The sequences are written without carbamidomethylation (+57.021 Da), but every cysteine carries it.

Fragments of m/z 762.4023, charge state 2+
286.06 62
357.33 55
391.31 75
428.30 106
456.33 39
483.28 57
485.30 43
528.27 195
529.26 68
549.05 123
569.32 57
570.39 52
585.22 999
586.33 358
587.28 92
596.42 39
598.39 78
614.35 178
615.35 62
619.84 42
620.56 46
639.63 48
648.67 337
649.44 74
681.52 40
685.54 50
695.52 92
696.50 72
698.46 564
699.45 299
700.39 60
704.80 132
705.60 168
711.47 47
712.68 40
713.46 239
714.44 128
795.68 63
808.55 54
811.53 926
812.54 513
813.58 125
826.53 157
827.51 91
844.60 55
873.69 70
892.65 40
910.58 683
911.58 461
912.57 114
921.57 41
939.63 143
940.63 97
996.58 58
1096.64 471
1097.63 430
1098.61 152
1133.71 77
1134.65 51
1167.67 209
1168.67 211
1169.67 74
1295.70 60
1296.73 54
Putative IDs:
1) DIGAAWVILGHSER (99%)
Protein: Triosephosphate isomerase (TPI1, P00940); Residues: 85-98; Organism: Gallus gallus; Observed mass: 1522.790 Da; Residues whose order the peaks leave open: S12-R14
Annotated peaks:
- 357.33: b4
- 391.31: y3
- 428.30: b5
- 528.27: y4
- 529.26: y4 iso1
- 549.05: y9^2
- 585.22: y5
- 586.33: y5 iso1
- 596.42: b6-H2O
- 614.35: b6
- 615.35: b6 iso1
- 619.84: y11^2
- 648.67: y12^2
- 698.46: y6
- 699.45: y6 iso1
- 704.80: y13^2
- 713.46: b7
- 714.44: b7 iso1
- 808.55: b8-H2O
- 811.53: y7
- 812.54: y7 iso1
- 826.53: b8
- 827.51: b8 iso1
- 892.65: y8-H2O
- 910.58: y8
- 911.58: y8 iso1
- 921.57: b9-H2O
- 939.63: b9
- 940.63: b9 iso1
- 996.58: b10
- 1096.64: y9
- 1133.71: b11
- 1134.65: b11 iso1
- 1167.67: y10
- 1295.70: y12
- 1296.73: y12 iso1

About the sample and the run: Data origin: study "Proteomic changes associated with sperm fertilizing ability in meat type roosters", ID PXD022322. Species: Gallus gallus. Sample conditions: material: spermatozoa. Protein cleavage by trypsin. The mass spectrometer used for acquisition was LTQ Orbitrap Velos. Fragments were measured at unit resolution, so match them within 0.5 m/z.